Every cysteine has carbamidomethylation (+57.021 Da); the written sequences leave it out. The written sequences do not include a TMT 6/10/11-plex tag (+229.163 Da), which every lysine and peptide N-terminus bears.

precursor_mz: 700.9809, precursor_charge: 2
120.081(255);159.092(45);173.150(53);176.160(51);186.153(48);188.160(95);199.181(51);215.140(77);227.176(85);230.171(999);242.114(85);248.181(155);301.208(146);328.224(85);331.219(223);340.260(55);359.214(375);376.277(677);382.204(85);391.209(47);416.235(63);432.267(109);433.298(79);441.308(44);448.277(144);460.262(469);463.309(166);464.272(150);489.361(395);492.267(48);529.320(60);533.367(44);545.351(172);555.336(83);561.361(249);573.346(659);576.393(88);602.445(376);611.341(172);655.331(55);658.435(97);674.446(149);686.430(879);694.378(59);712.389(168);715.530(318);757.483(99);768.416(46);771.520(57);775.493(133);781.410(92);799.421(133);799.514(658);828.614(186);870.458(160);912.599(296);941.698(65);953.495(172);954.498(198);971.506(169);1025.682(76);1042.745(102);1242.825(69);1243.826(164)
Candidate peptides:
- ETLLLLLK: 80%
- ETLILLLK: 15%
Peaks accounted for, taking the likeliest candidate: LL-CO internal = 199.181, TL internal = 215.140, LL internal = 227.176, intact tag = 230.171, TLL internal = 328.224, a1 = 331.219, LLL internal = 340.260, b1 = 359.214, y1 = 376.277, a2 = 432.267, TLLL internal = 441.308, b2 = 460.262, y2 = 489.361, a3 = 545.351, b3-H2O = 555.336, b3 = 573.346, y3 = 602.445, a4 = 658.435, b4 = 686.430, y4 = 715.530, a5 = 771.520, b5 = 799.514, y5 = 828.614, b6 = 912.599, y6 = 941.698, b7 = 1025.682, y7 = 1042.745
Probably mixed in: AFIITINSFGTELSK [z=3] - b2 = 448.277, y2 = 463.309, b3 = 561.361, y3 = 576.393, b4 = 674.446, b5 = 775.493

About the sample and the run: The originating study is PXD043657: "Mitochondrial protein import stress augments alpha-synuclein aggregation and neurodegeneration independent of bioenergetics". The analysed material came from Mus musculus. The sample: material: spinal cord, Triton X-100 insoluble fraction; extract: 0.5% Triton X-100 insoluble fraction. Peptides were produced with trypsin as the protease. The instrument was Orbitrap Fusion Lumos.